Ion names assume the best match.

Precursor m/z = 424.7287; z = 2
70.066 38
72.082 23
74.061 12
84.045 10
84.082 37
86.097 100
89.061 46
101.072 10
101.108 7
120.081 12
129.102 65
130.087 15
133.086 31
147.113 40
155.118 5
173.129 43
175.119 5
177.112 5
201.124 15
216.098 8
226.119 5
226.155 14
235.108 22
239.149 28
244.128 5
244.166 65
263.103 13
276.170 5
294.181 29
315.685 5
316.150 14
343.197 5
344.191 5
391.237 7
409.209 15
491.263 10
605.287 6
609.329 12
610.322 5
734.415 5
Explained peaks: 244.166 y2+, 129.102 y1-H2O+, 147.113 y1+, 70.066 immonium P, 84.082 immonium K-NH3, 72.082 immonium V, 235.108 a2+, 130.087 y1-NH3+, 226.155 y2-H2O+, 263.103 b2+, 120.081 immonium F, 101.108 immonium K, 605.287 b5+, 343.197 internal-VKD
First choice: DFVKDPK [fairly confident]
Modifications: none
Mass error: -1.3 ppm
Bonds covered: 3 of 6
Protein: Extracellular ligand-binding receptor (MSMEI_2907, I7G843)
Residues: 317-323
Taxon: Mycolicibacterium smegmatis
Stretches of unproven order: D1-F2, V3-D5

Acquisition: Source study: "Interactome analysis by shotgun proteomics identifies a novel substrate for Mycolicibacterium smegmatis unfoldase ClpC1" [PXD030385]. Biological source: Mycolicibacterium smegmatis MC2 155. The sample: strain: MC2155; treatment: anti-FLAG co-immunoprecipitation. Proteolytic enzyme: trypsin. Run on Q Exactive.